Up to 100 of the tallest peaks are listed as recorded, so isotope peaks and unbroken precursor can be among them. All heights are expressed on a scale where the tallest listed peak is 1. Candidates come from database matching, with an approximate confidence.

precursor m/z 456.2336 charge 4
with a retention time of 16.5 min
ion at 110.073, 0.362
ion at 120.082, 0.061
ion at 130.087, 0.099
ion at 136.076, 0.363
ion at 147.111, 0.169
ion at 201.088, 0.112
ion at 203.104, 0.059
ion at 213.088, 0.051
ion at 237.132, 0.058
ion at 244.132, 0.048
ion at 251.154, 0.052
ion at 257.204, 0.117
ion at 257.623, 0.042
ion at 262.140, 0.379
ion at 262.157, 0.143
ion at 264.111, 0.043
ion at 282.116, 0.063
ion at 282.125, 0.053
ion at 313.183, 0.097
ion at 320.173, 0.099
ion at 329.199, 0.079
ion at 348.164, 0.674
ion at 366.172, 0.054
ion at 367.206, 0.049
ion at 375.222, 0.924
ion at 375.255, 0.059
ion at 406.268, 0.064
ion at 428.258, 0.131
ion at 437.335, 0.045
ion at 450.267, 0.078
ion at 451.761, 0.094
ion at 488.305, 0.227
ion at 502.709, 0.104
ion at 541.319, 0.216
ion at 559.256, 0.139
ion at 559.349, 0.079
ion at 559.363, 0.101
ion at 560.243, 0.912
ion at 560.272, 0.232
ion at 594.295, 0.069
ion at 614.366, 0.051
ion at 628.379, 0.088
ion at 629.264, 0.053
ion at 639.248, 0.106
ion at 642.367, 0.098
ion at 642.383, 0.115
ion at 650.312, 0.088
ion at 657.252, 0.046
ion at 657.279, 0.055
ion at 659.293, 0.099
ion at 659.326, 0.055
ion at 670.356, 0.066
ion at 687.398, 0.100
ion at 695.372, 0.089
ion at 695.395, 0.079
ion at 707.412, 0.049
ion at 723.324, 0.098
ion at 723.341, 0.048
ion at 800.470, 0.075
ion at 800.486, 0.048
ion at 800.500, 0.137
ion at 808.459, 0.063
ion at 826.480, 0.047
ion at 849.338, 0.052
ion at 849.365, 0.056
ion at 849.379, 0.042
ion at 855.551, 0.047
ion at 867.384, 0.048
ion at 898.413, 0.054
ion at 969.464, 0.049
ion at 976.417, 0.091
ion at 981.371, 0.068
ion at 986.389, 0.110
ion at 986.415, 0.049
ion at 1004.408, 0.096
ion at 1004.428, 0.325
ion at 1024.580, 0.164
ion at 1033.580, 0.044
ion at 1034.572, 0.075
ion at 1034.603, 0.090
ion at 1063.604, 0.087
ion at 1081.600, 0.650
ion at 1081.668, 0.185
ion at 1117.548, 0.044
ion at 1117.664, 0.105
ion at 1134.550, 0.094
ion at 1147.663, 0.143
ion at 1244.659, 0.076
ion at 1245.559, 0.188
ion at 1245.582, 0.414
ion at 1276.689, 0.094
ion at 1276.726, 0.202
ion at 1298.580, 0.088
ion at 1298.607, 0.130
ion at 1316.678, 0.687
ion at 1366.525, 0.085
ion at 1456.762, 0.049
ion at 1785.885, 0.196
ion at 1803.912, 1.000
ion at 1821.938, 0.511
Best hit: EVHPDYGSHIQALLDK
Estimated confidence: high
Competing matches: none
Molecular formula: C81H124N22O26 | Theoretical neutral mass: 1820.9057 Da | Precursor error: -0.2 ppm | Share of listed intensity explained: 44% | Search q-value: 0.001 | Protein match: Catalase (CAT, P04040) | Protein's organism: Homo sapiens | Precursor neutral mass: 1820.905 Da | Order taken from the database: E1-H3, P4-D5
Explained peaks:
- 110.073: imm(H)
- 130.087: y1-NH3
- 136.076: imm(Y)
- 147.111: y1
- 213.088: internal PD
- 237.132: internal VH
- 244.132: y2-H2O
- 262.140: y2
- 313.183: y8+++
- 348.164: b3-H2O
- 366.172: b3
- 375.222: y3
- 488.305: y4
- 502.709: b9-H2O++
- 559.256: b10-H2O++
- 559.349: y5
- 560.243: b5-H2O
- 659.293: b12-NH3++
- 687.398: y6
- 723.324: b6-H2O
- 800.486: y7
- 1004.428: b9-H2O
- 1024.580: y9
- 1063.604: y10-H2O
- 1081.600: y10
- 1244.659: y11
- 1245.559: b11-H2O
- 1456.762: y13

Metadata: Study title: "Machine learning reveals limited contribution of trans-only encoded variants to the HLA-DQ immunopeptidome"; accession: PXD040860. Species sampled: Homo sapiens. Note that the peptides were measured with no protease digestion. Acquisition was done on TripleTOF 5600.